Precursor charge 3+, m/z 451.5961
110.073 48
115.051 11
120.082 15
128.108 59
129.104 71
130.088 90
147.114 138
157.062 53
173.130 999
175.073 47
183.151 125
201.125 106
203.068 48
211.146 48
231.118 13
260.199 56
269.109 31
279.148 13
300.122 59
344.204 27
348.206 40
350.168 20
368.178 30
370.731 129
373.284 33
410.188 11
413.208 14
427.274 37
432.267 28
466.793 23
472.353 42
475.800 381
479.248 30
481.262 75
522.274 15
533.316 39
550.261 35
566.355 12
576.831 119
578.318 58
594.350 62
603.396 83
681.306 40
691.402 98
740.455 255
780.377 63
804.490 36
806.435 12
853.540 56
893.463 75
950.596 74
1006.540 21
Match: SISDPIHMVLIK - 0.99
Modified residues: none; Formula: C61H105N15O17S; Cleavages seen: 10 of 11; Protein match: Centrosomal protein of 76 kDa (CEP76, Q8TAP6); Protein positions: 187-198; Neutral mass: 1351.766 Da; Stretches of unproven order: S1-I2
Fragment matches: imm. H at 110.073; y1-18 at 129.104; y1-17 at 130.088; y1 at 147.114; a2 at 173.130; int(SD-28) at 175.073; int(PI-28) at 183.151; b2 at 201.125; int(SD) at 203.068; int(PI) at 211.146; int(MV) at 231.118; y2 at 260.199; int(HM) at 269.109; int(SDP) at 300.122; int(MVL) at 344.204; int(PIH) at 348.206; int(HMV) at 368.178; y6^2 at 370.731; y3 at 373.284; int(ISDP) at 413.208; y7^2 at 427.274; y4 at 472.353; y8^2 at 475.800; int(PIHM) at 479.248; int(IHMV) at 481.262; y9^2 at 533.316; y10^2 at 576.831; int(PIHMV) at 578.318; y5 at 603.396; int(PIHMVL) at 691.402; y6 at 740.455; y7 at 853.540; y8 at 950.596

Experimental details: Sample species: Homo sapiens. Fragmentation used: HCD.